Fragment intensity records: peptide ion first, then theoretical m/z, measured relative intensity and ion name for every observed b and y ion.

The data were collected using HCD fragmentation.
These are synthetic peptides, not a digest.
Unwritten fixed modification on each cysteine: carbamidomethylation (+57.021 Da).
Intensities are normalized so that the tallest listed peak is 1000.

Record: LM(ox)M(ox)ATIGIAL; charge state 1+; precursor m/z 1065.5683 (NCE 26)
#1 <408.1621, 208> b3
#2 <479.1992, 455> b4
#3 <580.2469, 753> b5
#4 <693.3310, 896> b6
#5 <750.3525, 740> b7
#6 <863.4365, 1000> b8
#7 <934.4736, 688> b9

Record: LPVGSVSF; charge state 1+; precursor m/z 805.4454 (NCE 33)
#1 <166.0863, 320> y1
#2 <211.1441, 1000> b2
#3 <253.1183, 480> y2
#4 <310.2125, 270> b3
#5 <367.2340, 610> b4
#6 <454.2660, 510> b5
#7 <553.3344, 430> b6
#8 <640.3665, 250> b7
#9 <692.3614, 890> y7

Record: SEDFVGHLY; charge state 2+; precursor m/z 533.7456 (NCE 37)
#1 <182.0812, 370> y1
#2 <217.0819, 1000> b2
#3 <295.1652, 150> y2
#4 <332.1089, 640> b3
#5 <432.2242, 330> y3
#6 <479.1772, 30> b4
#7 <489.2456, 410> y4
#8 <588.3140, 210> y5
#9 <735.3824, 120> y6
#10 <850.4094, 170> y7

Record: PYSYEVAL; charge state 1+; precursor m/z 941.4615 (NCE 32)
#1 <203.1390, 50> y2
#2 <261.1234, 680> b2
#3 <302.2074, 30> y3
#4 <348.1554, 870> b3
#5 <511.2187, 240> b4
#6 <640.2613, 1000> b5
#7 <739.3297, 280> b6
#8 <810.3668, 90> b7

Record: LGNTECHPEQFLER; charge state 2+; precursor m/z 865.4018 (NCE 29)
#1 <171.1128, 20> b2
#2 <175.1190, 130> y1
#3 <285.1557, 40> b3
#4 <304.1616, 50> y2
#5 <386.2034, 30> b4
#6 <417.2456, 40> y3
#7 <515.2460, 30> b5
#8 <528.2671, 50> y8^2
#9 <564.3140, 60> y4
#10 <608.2824, 70> y9^2
#11 <672.8037, 40> y10^2
#12 <675.2767, 20> b6
#13 <692.3726, 100> y5
#14 <723.3275, 80> y11^2
#15 <780.3490, 100> y12^2
#16 <808.8597, 120> y13^2
#17 <812.3356, 210> b7
#18 <821.4152, 60> y6
#19 <918.4680, 1000> y7
#20 <1038.4309, 30> b9
#21 <1055.5269, 250> y8
#22 <1166.4895, 20> b10
#23 <1215.5575, 190> y9
#24 <1313.5579, 30> b11
#25 <1344.6001, 80> y10
#26 <1445.6478, 30> y11
#27 <1555.6846, 20> b13

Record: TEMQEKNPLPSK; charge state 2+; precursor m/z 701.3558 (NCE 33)
#1 <147.1128, 110> y1
#2 <231.0975, 340> b2
#3 <234.1448, 150> y2
#4 <331.1976, 1000> y3
#5 <362.1380, 50> b3
#6 <431.1922, 20> b7^2
#7 <444.2816, 30> y4
#8 <479.7186, 30> b8^2
#9 <490.1966, 40> b4
#10 <520.7904, 20> y9^2
#11 <541.3344, 140> y5
#12 <586.3106, 180> y10^2
#13 <619.2392, 60> b5
#14 <650.8319, 40> y11^2
#15 <655.3774, 80> y6
#16 <747.3342, 40> b6
#17 <783.4723, 90> y7
#18 <861.3771, 200> b7
#19 <912.5149, 110> y8
#20 <958.4299, 30> b8
#21 <1040.5735, 70> y9
#22 <1071.5139, 150> b9
#23 <1171.6140, 80> y10